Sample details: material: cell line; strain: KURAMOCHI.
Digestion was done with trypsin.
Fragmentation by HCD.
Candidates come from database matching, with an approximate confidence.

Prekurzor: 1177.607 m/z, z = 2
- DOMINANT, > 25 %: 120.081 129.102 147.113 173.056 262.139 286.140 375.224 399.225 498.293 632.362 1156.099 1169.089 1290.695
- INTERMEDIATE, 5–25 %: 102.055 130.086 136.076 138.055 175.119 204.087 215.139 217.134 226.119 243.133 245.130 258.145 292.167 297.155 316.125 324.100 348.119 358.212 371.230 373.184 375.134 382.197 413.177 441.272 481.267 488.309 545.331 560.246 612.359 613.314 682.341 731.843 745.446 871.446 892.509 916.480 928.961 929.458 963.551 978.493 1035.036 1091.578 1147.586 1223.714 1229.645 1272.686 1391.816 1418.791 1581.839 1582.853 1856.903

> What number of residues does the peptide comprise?
Residues: 20.

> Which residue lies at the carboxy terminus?
Lysine (K).

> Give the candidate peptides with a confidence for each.
  (carb)-ELLVDC(cam)YKPTEAFISGLLDK (almost certain, 99%)

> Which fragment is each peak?
y1 147.113, y2 262.139, y3 375.224, y4 488.309, y5 545.331, y6 632.362, y7 745.446, y8 892.509, y9 963.551, y12 1290.695, y13 1418.791, y14 1581.839, y15 2+ 871.446, y16 1856.903, y16 2+ 928.961, y17 2+ 978.493, y18 2+ 1035.036, y19 2+ 1091.578, b1 173.056, b2 286.140, b3 399.225, b4 498.293, b5 613.314, b12 2+ 731.843, y1-H2O 129.102, y1-NH3 130.086, y12-H2O 1272.686, a2 258.145, a3 371.230, precursor-NH3 2+ 1169.089, internal-YK 292.167, internal-C(cam)Y 324.100, internal-VDC(cam) 375.134, internal-LLVD 441.272, immonium E 102.055, immonium F 120.081, immonium Y 136.076, y16 2+ isotope 929.458, y14 isotope 1582.853

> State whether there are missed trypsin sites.
Zero.

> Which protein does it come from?
Protein phosphatase 1 regulatory subunit 14B (PPP1R14B, Q96C90), residues 115 to 134.